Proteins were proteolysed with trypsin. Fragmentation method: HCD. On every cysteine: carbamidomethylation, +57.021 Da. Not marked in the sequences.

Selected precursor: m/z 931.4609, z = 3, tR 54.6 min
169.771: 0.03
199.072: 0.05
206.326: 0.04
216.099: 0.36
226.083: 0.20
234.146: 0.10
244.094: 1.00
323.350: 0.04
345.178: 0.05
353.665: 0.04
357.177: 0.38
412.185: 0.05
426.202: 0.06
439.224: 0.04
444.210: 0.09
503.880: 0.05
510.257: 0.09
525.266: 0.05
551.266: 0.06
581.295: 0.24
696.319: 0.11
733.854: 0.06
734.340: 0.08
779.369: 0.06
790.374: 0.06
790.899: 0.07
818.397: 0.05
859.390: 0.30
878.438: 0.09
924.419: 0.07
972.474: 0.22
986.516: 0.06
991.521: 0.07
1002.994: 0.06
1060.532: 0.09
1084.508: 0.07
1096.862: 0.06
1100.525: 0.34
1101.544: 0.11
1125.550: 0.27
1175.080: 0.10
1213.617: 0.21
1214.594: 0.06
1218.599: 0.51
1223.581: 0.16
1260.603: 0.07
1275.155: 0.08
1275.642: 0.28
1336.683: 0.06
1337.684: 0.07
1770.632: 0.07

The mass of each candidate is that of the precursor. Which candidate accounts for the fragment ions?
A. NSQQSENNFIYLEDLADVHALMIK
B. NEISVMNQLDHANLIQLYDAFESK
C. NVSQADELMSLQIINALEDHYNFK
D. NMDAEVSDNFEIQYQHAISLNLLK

B.

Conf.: almost certain, 99%
Peaks accounted for: 234.146 [y2], 510.257 [y4], 581.295 [y5], 696.319 [y6], 859.390 [y7], 972.474 [y8], 1100.525 [y9], 1213.617 [y10], 1002.994 [y17++], 1125.550 [y19++], 1175.080 [y20++], 1218.599 [y21++], 1275.155 [y22++], 244.094 [b2], 357.177 [b3], 444.210 [b4], 790.374 [b14++], 345.178 [y3-H2O], 226.083 [b2-H2O], 426.202 [b4-H2O], 525.266 [b5-H2O], 216.099 [a2]